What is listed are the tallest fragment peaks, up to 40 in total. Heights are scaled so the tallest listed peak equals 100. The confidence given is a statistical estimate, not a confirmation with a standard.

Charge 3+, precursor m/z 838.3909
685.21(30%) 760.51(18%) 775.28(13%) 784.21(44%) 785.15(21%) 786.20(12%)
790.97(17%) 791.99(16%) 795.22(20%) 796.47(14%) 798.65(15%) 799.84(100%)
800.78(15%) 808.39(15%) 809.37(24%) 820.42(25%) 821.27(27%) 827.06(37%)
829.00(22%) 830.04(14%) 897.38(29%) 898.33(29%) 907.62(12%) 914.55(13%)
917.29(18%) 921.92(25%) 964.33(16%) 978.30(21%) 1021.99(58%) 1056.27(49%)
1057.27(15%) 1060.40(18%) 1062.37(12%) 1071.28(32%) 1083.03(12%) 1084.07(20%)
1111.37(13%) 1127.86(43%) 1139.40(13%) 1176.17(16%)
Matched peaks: 685.21 -> y5 | 784.21 -> y6 +V | 897.38 -> y7 +I | 1060.40 -> y8 +Y | 796.47 -> y13++ | 799.84 -> b14-H2O++ | 795.22 -> a7 | 785.15 -> y6 M+1
Ranking:
1) M(ox)DGDKPYVTDNSNYIVDLYFK - 0.90
Mods: oxidation on M1
Elemental formula: C113H165N25O38S
Monoisotopic mass: 2512.1468 Da
Mass error: +1.6 ppm
Intensity explained: 29%
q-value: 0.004
Observed mass: 2512.151 Da
Order taken from the database: M1-V8, T9-N13, D17-K21

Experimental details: Taxonomy: Ceratopteris richardii. Experimental condition: run type: fraction series; material: frond extract; extract: native extract, size exclusion chromatography. Peptides were generated by digestion with trypsin. The data come from Orbitrap Fusion. Fragment m/z values are accurate only to about 0.5.